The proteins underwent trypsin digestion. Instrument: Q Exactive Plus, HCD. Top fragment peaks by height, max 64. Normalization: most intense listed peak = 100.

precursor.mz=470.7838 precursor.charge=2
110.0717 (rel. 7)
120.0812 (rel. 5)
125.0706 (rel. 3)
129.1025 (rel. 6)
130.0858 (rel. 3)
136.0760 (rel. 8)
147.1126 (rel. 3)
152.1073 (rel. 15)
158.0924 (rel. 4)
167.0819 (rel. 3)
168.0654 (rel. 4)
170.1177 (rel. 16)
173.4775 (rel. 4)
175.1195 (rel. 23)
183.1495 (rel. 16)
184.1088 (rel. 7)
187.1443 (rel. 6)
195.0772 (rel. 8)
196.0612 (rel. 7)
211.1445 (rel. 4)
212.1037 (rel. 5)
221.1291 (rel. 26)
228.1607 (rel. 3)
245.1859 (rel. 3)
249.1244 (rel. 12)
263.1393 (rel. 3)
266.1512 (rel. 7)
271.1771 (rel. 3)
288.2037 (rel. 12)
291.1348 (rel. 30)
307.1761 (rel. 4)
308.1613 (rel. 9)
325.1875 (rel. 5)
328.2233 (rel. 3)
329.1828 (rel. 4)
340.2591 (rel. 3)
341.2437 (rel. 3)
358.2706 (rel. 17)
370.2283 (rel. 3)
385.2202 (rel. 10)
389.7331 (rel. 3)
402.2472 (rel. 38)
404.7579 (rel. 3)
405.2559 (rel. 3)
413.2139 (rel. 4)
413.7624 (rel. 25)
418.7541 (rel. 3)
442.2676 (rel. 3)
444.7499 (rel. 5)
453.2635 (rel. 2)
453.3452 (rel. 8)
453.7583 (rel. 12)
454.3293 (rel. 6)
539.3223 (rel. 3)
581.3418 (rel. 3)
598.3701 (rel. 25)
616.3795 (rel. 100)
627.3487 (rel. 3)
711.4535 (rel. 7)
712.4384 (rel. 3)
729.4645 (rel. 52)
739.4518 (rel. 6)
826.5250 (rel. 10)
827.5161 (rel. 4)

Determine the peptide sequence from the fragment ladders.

Neutral mass 939.553 Da (precursor m/z 470.7838, 2+).

Stepping through the y ions from the C-terminus, beginning from water plus a proton (19.018):
y1 175.1195: +156.1017 = R
y2 288.2037: +113.0842 = L/I
y3 402.2472: +114.0435 = N
y 616.3795: +214.1323 = possibly L/I + T
y 729.4645: +113.0850 = L/I
y 826.5250: +97.0605 = P
From the final y ion to the whole peptide (MH+): 114.04 = N

Here is the b series, read from the N-terminus and starting from a proton (1.007):
b2 212.1037: +211.0964 = possibly N + P
b3 325.1875: +113.0838 = L/I
b 539.3223: +214.1348 = possibly L/I + T
Interval from the last b ion to the full peptide (MH+ less H2O): 383.23 = unidentified residues

Putting the steps together: NPL<214.1348>NLR. This is not a full sequence. Each L may be isoleucine.

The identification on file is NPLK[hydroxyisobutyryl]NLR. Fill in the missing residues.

K[hydroxyisobutyryl] weighs 214.132, for the gap of 214.1348.
Its calculated mass is 939.550 Da, and the precursor gives 939.553.

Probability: 90%
Ions assigned:
* 158.0924 = y1-NH3
* 175.1195 = y1
* 183.1495 = PL-CO internal
* 184.1088 = a2
* 195.0772 = b2-NH3
* 211.1445 = PL internal
* 212.1037 = b2
* 271.1771 = y2-NH3
* 288.2037 = y2
* 307.1761 = b3-H2O
* 308.1613 = b3-NH3
* 325.1875 = b3
* 328.2233 = LK[hydroxyisobutyryl] internal
* 329.1828 = K[hydroxyisobutyryl]N internal
* 385.2202 = y3-NH3
* 402.2472 = y3
* 413.7624 = y6²⁺
* 442.2676 = LK[hydroxyisobutyryl]N internal
* 539.3223 = b4
* 598.3701 = y4-H2O
* 616.3795 = y4
* 712.4384 = y5-NH3
* 729.4645 = y5
* 826.5250 = y6